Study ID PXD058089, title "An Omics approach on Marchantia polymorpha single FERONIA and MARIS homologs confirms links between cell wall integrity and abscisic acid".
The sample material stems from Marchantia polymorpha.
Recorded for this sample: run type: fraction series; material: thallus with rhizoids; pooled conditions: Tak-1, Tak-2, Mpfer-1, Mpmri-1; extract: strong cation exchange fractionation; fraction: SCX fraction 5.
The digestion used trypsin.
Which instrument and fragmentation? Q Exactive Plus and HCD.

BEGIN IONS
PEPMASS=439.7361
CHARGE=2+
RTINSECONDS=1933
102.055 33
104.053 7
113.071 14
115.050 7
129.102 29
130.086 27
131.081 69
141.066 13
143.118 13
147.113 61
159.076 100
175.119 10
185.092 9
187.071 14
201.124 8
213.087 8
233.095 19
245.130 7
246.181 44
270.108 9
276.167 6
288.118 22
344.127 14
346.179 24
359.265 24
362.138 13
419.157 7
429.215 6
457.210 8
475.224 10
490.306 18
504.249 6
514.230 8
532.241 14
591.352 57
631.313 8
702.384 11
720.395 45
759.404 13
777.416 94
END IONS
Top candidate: TGETMLVK (prob. 0.99)
Theoretical neutral mass: 877.4579 Da
Mass error: -0.3 ppm
Intensity explained: 86%
Bonds covered: 7 of 7
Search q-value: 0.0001
Source protein: Isochorismatase-like domain-containing protein (AXG93_3457s1410, A0A176VZI1)
Protein positions: 112-119
Precursor neutral mass: 877.458 Da
Residues the ladder does not order: none
Peaks accounted for: 102.055 -> imm E, 104.053 -> imm M, 129.102 -> y(1)-H2O, 130.086 -> y(1)-NH3, 131.081 -> a(2), 141.066 -> b(2)-H2O, 147.113 -> y(1), 159.076 -> b(2), 187.071 -> int. GE, 233.095 -> int. TM, 245.130 -> int. ML, 246.181 -> y(2), 270.108 -> b(3)-H2O, 288.118 -> b(3), 344.127 -> int. ETM-H2O, 346.179 -> int. TML, 359.265 -> y(3), 362.138 -> int. ETM, 419.157 -> int. GETM, 475.224 -> int. ETML, 490.306 -> y(4), 591.352 -> y(5), 702.384 -> y(6)-H2O, 720.395 -> y(6), 759.404 -> y(7)-H2O, 777.416 -> y(7)